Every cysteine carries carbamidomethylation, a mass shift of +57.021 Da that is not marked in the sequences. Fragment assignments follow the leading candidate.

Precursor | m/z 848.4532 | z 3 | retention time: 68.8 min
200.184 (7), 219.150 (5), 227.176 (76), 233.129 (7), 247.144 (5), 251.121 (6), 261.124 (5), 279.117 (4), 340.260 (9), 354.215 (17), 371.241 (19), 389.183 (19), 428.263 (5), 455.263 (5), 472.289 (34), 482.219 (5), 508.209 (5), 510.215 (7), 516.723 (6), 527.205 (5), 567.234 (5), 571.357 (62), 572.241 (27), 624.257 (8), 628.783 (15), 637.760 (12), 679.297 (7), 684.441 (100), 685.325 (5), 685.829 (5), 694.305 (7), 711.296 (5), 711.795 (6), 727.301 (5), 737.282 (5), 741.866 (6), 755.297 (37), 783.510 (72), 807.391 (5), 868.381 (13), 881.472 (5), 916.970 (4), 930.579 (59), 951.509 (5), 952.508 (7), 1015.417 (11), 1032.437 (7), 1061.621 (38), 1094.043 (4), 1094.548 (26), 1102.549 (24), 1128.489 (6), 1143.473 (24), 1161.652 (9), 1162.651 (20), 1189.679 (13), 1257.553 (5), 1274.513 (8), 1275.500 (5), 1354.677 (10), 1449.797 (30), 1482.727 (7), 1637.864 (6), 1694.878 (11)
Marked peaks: y3 +PVR 371.241, y4 +T 472.289, y5 +V 571.357, y6 +I 684.441, y7 +V 783.510, y8 +F 930.579, y9 +M 1061.621, y10 +Q 1189.679, y12 +PY 1449.797, y14 +GM 1637.864, y15 +G 1694.878, y20²⁺ 1102.549, b2 +LL 227.176, b3 +L 340.260, b11 1094.548, b13 +PY 1354.677, b14 +Q 1482.727, b14²⁺ 741.866, b15²⁺ +M 807.391, y3-NH3 354.215, y4-NH3 455.263, y20-NH3²⁺ 1094.043, int. FV-CO 219.150, int. PY-CO 233.129, int. FV 247.144, int. MF-CO 251.121, int. PY 261.124, int. MF 279.117, int. PYQ 389.183, int. PMGSH 510.215, int. PMGSHG 567.234
Best candidate: LLLPMGSHGGMPYQMFVIVTPVR - 0.99
Mods: none | Formula: C117H187N29O28S3 | Calculated monoisotopic mass: 2542.3262 Da | Share of listed intensity explained: 70% | Backbone bonds with an ion: 13 of 22 | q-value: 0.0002 | Observed mass: 2542.338 Da

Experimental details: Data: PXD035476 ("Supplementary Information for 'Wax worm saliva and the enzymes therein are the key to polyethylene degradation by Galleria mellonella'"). In terms of species, the sample is from Galleria mellonella. The study asks whether wax worm (Galleria mellonella larva) saliva and its enzymes oxidize and depolymerize polyethylene. Saliva proteins were profiled by shotgun proteomics, and fractions from size exclusion and ion exchange chromatography were analysed to narrow down candidate oxidases. Sample details: material: saliva; time: larva; medium: beeswax. The protease here was trypsin. MS/MS acquired on Q Exactive HF.